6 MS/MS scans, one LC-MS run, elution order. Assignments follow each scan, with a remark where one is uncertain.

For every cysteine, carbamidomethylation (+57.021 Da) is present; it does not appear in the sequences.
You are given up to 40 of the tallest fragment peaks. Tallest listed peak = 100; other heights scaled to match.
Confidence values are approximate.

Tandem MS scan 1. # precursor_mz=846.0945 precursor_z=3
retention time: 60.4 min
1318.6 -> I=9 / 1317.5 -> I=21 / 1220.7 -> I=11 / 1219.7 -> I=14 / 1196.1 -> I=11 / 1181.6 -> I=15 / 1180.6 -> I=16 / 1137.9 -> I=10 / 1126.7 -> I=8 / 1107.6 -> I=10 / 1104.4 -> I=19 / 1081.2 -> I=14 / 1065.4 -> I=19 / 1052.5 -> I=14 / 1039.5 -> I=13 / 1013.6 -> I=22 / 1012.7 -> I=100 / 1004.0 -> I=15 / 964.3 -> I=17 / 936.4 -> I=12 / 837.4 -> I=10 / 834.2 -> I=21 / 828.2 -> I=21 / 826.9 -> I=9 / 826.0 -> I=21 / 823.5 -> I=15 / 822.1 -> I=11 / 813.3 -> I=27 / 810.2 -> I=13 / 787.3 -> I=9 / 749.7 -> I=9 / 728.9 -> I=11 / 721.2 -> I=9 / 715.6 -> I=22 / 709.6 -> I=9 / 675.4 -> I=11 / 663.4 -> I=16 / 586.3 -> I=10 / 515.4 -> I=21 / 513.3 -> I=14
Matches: {"VYIHPFHLVIHN(deam)ESTCEQLAK": "fairly confident, 95%"}
Peak labels:
  513.3 b4
  822.1 y14²⁺
  936.4 y8
  964.3 y16²⁺
  1012.7 y17²⁺
  1039.5 b17²⁺
  1065.4 y9
  1081.2 y18²⁺
  1180.6 y10
  1196.1 b20²⁺
  1219.7 b10
  1220.7 b10 M+1
  1317.5 y11
  1318.6 y11 M+1

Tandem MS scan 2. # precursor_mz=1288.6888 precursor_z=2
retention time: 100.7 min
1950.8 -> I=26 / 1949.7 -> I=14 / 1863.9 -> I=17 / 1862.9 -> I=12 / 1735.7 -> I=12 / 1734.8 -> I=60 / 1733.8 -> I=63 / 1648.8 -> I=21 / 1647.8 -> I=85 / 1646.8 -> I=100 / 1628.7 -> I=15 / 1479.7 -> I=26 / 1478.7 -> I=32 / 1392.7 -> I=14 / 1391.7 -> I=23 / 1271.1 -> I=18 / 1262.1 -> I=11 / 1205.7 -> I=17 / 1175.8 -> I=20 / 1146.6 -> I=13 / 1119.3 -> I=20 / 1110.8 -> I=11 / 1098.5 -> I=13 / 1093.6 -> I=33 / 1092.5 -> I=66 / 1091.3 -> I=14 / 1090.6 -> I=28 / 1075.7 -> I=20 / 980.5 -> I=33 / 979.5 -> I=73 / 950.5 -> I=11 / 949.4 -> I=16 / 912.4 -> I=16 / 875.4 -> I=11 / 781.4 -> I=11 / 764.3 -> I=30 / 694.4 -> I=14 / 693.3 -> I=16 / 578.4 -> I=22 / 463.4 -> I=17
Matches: {"LLISSLSESPASVSILSQADN(deam)TSKK": "fairly confident, 95%"}
Peak labels:
  463.4 y4
  578.4 y5
  693.3 y6
  764.3 y7
  875.4 y8-NH3
  912.4 b9-H2O
  979.5 y9
  980.5 y9 M+1
  1075.7 y21²⁺
  1092.5 y10
  1093.6 y10 M+1
  1098.5 b11
  1119.3 y22²⁺
  1175.8 y23²⁺
  1205.7 y11
  1391.7 y13
  1392.7 y13 M+1
  1478.7 y14
  1479.7 y14 M+1
  1646.8 y16
  1647.8 y16 M+1
  1733.8 y17
  1734.8 y17 M+1
  1862.9 y18
  1863.9 y18 M+1

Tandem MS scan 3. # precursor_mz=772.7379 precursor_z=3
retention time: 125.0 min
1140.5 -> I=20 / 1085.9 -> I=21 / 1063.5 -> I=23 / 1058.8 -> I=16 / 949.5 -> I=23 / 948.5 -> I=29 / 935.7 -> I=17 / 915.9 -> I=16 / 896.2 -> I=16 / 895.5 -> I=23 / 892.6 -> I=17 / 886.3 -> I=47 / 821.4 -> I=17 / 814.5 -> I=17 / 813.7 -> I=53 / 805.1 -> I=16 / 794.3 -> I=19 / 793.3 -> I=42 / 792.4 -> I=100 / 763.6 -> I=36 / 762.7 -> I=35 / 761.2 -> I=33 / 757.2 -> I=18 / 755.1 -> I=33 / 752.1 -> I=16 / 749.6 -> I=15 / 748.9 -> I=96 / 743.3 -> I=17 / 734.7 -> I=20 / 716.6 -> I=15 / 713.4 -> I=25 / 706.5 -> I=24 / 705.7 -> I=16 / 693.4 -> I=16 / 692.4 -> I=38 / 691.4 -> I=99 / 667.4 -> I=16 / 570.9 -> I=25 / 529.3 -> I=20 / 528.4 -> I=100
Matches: {"KAFITN(deam)FSMVIDGVTYPGNIK": "leaning, 75%", "other": "doubtful, 25%"}
Peak labels:
  528.4 y5
  529.3 y5 M+1
  570.9 b10²⁺
  691.4 y6
  692.4 y6 M+1
  713.4 b13²⁺
  762.7 b14²⁺
  792.4 y7
  793.3 y7 M+1
  813.7 b15²⁺
  821.4 y15²⁺
  948.5 y9
  1063.5 y10
  1140.5 b10

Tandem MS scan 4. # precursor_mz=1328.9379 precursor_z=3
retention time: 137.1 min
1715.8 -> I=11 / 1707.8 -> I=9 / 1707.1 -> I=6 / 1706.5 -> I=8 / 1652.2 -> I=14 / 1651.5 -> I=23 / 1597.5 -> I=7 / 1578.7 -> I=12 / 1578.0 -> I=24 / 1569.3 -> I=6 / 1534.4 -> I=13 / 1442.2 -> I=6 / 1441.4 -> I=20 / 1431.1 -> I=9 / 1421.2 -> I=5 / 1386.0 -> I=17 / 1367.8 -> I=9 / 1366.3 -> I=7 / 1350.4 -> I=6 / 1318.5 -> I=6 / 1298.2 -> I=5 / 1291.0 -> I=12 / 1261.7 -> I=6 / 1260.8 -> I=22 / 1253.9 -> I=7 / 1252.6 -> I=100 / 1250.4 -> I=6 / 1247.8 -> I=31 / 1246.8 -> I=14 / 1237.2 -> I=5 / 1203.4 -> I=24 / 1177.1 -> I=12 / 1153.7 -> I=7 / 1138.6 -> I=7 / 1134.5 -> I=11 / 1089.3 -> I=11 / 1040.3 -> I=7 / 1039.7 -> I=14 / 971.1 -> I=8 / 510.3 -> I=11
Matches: {"DDPEVQFSWFVDDVEVHTAQTQPREEQFN(deam)STFR": "tentative, 45%", "DDPEVQFSWFVDDVEVHTAQ(deam)TQPREEQFNSTFR": "doubtful, 15%", "DDPEVQFSWFVDDVEVHTAQTQPREEQ(deam)FNSTFR": "doubtful, 15%", "DDPEVQFSWFVDDVEVHTAQTQ(deam)PREEQFNSTFR": "doubtful, 15%", "other": "doubtful, 10%"}
Peak labels (best match):
  510.3 y4
  971.1 y16²⁺
  1039.7 y17²⁺
  1089.3 y18²⁺
  1153.7 y19²⁺
  1177.1 y29³⁺
  1203.4 y20²⁺
  1252.6 y31³⁺
  1260.8 y21²⁺
  1291.0 y32³⁺
  1318.5 y22²⁺
  1350.4 b11
  1367.8 y23²⁺
  1441.4 y24²⁺
  1534.4 y25²⁺ or b26-H2O²⁺
  1578.0 y26²⁺
  1651.5 y27²⁺
  1706.5 y28-H2O²⁺
  1715.8 y28²⁺

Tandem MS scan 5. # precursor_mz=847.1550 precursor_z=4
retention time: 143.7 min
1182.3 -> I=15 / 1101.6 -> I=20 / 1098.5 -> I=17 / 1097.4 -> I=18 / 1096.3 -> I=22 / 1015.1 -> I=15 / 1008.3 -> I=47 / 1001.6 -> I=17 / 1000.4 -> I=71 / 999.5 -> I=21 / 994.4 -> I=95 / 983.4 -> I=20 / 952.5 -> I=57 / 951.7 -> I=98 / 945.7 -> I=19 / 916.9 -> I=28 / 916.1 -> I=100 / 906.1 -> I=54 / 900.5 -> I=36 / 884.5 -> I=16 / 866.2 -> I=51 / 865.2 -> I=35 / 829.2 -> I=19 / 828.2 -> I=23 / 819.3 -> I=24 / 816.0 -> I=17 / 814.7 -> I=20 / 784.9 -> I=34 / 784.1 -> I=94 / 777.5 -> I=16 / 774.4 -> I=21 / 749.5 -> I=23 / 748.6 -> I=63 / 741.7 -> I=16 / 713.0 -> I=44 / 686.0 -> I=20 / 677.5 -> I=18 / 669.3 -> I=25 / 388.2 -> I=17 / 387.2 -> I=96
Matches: {"CLLPGQ(deam)SGPLCDALATYAAACQAAGATVHPWR selected as M+1": "leaning, 75%", "CLLPGQSGPLCDALATYAAACQ(deam)AAGATVHPWR selected as M+1": "doubtful, 15%"}
Peak labels (best match):
  387.2 b3
  388.2 b3 M+1
  713.0 y13²⁺
  748.6 y14²⁺
  784.1 y15²⁺
  819.3 b16-H2O²⁺ or y23-H2O³⁺
  828.2 b16²⁺
  865.2 y16²⁺
  866.2 y7
  916.1 y17²⁺
  945.7 b18²⁺
  951.7 y18²⁺
  994.4 y9
  1000.4 y29³⁺
  1008.3 y19²⁺
  1096.3 b21²⁺

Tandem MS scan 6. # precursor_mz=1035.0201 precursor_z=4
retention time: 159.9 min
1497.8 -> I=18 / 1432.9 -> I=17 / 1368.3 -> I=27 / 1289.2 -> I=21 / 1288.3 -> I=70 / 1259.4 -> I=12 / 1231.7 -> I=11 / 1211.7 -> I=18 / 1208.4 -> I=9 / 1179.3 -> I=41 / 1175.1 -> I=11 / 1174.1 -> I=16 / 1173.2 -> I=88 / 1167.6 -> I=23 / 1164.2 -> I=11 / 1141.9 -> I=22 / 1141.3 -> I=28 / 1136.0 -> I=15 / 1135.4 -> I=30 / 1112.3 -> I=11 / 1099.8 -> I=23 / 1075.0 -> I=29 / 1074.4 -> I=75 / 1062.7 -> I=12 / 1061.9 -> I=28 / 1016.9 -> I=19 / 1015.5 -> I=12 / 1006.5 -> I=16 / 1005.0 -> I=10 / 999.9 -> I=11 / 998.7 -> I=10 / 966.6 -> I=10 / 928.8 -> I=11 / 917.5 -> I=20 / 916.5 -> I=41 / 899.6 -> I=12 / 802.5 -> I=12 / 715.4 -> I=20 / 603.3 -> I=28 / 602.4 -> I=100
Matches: {"NNNEKDM(ox)ALTAFVLISLQEAKDICEEQVNSLPGSITK selected as M+1": "leaning, 70%", "N(deam)NNEKDM(ox)ALTAFVLISLQEAKDICEEQVNSLPGSITK": "doubtful, 5%", "other": "doubtful, 25%"}
Peak labels (best match):
  602.4 y6
  603.3 y6 M+1
  715.4 y7 or b6
  802.5 y8
  899.6 y9-NH3
  916.5 y9
  917.5 y9 M+1
  998.7 b26³⁺ or y10-NH3
  1015.5 y10
  1075.0 b19²⁺
  1135.4 y31-H2O³⁺ or b30-H2O³⁺
  1141.3 b30³⁺ or y31³⁺
  1179.3 b31³⁺
  1231.7 b22²⁺
  1259.4 b34³⁺ or y34-H2O³⁺
  1288.3 b23²⁺
  1368.3 b24²⁺
  1432.9 b25²⁺

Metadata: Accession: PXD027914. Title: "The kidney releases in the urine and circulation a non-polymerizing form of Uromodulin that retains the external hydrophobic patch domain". The sample was taken from Homo sapiens. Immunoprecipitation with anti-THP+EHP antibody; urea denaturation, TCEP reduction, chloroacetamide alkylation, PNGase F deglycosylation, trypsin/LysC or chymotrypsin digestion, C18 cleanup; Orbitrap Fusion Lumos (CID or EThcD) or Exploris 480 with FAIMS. Conditions of this sample: method: Orbitrap Fusion Lumos, trypsin digest, CID. The peptides result from digestion with trypsin. Note that fragmentation was by CID. MS2 resolution: low (0.5 m/z tolerance).